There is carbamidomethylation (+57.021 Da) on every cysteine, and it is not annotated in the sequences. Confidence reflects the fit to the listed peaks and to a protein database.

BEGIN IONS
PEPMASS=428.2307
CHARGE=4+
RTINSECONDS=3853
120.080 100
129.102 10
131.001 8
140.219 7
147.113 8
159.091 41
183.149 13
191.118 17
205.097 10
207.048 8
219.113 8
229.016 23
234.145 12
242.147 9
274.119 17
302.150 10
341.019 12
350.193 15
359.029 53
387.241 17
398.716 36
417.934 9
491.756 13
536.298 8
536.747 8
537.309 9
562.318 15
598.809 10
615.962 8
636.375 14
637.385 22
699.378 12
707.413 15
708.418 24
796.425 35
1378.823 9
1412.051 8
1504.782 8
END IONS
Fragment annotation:
- imm(F), 120.080
- y1-H2O, 129.102
- y1, 147.113
- imm(W), 159.091
- b2, 205.097
- y2, 234.145
- b3, 302.150
- y6 2+, 350.193
- y7 2+, 398.716
- y8 2+, 491.756
- y5, 562.318
- y10 2+, 598.809
- y6, 699.378
- y7, 796.425
Putative peptide: FGPLVVDWPHKAESK (99%)
Modifications: none
Calculated monoisotopic mass: 1708.8937 Da
Precursor mass error: +0.0 ppm
Bonds covered: 9 of 14
Observed mass: 1708.894 Da

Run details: The biological source of the sample is Homo sapiens. Sample conditions: material: frontal cortex; clinical group: Alzheimer's disease. Cleaved with trypsin. The fragmentation method was HCD, and the measurements were made on Orbitrap Eclipse.